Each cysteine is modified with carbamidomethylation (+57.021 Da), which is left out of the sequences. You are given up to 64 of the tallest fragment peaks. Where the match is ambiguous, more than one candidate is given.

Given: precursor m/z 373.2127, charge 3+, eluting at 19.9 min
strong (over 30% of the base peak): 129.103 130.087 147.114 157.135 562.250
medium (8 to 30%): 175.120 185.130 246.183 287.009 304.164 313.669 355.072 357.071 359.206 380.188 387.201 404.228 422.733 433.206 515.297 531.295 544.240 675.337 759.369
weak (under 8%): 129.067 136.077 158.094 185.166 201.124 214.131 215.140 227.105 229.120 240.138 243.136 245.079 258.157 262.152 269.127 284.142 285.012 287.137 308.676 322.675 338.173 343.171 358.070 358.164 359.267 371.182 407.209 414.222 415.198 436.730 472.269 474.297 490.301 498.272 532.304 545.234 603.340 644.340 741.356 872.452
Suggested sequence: RTEKEDLVK
Est. probability: 99%
Chemical formula: C47H84N14O17; Theoretical neutral mass: 1116.6139 Da; Error: +2.1 ppm; Bond coverage: 7 of 8; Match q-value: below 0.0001; Observed mass: 1116.616 Da; Residues the ladder does not order: R1-T2
Fragment ions: 147.114 y(1)+ +K, 246.183 y(2)+ +V, 359.267 y(3)+ +L, 474.297 y(4)+ +D, 603.340 y(5)+ +E, 258.157 b(2)+ +RT, 387.201 b(3)+ +E, 515.297 b(4)+ +K, 644.340 b(5)+ +E, 322.675 b(5)++, 759.369 b(6)+ +D, 380.188 b(6)++, 872.452 b(7)+ +L, 436.730 b(7)++, 129.103 y(1)-H2O+, 130.087 y(1)-NH3+, 498.272 b(4)-NH3+, 313.669 b(5)-H2O++, 741.356 b(6)-H2O+, 371.182 b(6)-H2O++, 359.206 a(3)+, 358.164 int EDL

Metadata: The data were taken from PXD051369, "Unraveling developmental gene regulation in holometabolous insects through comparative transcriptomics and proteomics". The sample derives from Bombyx mori. Experimental condition: material: whole animal; time: egg, freshly laid (white); stage: egg. Peptides were generated by digestion with trypsin. Data were collected with HCD fragmentation on Orbitrap Exploris 480.